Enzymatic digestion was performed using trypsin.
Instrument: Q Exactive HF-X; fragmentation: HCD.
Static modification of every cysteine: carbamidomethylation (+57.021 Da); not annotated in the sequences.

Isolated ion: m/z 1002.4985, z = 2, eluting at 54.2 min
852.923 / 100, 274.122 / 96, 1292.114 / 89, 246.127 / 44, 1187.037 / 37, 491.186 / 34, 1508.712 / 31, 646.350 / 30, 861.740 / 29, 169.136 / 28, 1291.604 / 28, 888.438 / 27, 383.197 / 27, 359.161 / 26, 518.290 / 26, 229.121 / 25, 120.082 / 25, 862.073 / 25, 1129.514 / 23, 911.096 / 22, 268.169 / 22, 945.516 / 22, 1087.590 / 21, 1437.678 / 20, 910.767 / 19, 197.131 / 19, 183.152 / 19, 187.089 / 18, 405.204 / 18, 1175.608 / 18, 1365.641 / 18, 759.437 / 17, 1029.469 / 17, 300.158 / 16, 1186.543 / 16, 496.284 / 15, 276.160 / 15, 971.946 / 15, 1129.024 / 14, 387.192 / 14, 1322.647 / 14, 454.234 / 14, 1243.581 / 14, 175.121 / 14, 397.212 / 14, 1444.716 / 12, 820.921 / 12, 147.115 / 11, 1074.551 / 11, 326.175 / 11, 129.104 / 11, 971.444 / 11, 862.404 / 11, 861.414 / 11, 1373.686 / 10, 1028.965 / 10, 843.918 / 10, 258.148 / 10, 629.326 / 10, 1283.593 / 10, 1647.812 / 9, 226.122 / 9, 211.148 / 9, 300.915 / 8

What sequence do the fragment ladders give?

The precursor ion at m/z 1002.4985 carries charge 2+, so its neutral mass is 2002.982 Da.

Stepping through the y ions from the C-terminus, beginning from water plus a proton (19.018):
y1 147.115: +128.097 = K
y2 276.160: +129.045 = E
y3 405.204: +129.044 = E
y4 518.290: +113.086 = L/I
y5 646.350: +128.060 = Q
y6 759.437: +113.087 = L/I
y7 945.516: +186.079 = W
y9 1175.608: +230.092 = a gap that could be E + T, or M + V
y10 1322.647: +147.039 = M(+15.99)
y11 1437.678: +115.031 = D
y12 1508.712: +71.034 = A
The whole peptide (MH+) lies 495.28 above the last y ion, matching a gap, not read here

The b series is read from the N-terminus and starts from a proton (1.007):
b2 229.121: +228.114 = a gap that could be D + L/I, or E + V
b3 300.158: +71.037 = A
b4 397.212: +97.054 = P
b5 496.284: +99.072 = V

Together the steps give [228.114 Da]APVADM[Oxidation][230.092 Da]WLQLEEK, with each open stretch written as its mass. Each L may be isoleucine.

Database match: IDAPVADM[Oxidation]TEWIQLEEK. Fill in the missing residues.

- ID: calculated 228.111, observed 228.114
- TE: calculated 230.090, observed 230.092
Calculated mass 2002.956 Da; observed 2002.982 Da.

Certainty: 99%
Fragment matches: 147.115 [y1], 276.160 [y2], 405.204 [y3], 518.290 [y4], 646.350 [y5], 759.437 [y6], 945.516 [y7], 1175.608 [y9], 1322.647 [y10], 1437.678 [y11], 1508.712 [y12], 852.923 [y14++], 888.438 [y15++], 229.121 [b2], 300.158 [b3], 397.212 [b4], 496.284 [b5], 129.104 [y1-H2O], 258.148 [y2-H2O], 387.192 [y3-H2O], 629.326 [y5-NH3], 1373.686 [y11-CH4SO], 1444.716 [y12-CH4SO], 820.921 [y14-CH4SO++], 843.918 [y14-H2O++], 268.169 [int(APV)], 383.197 [int(DAPV)]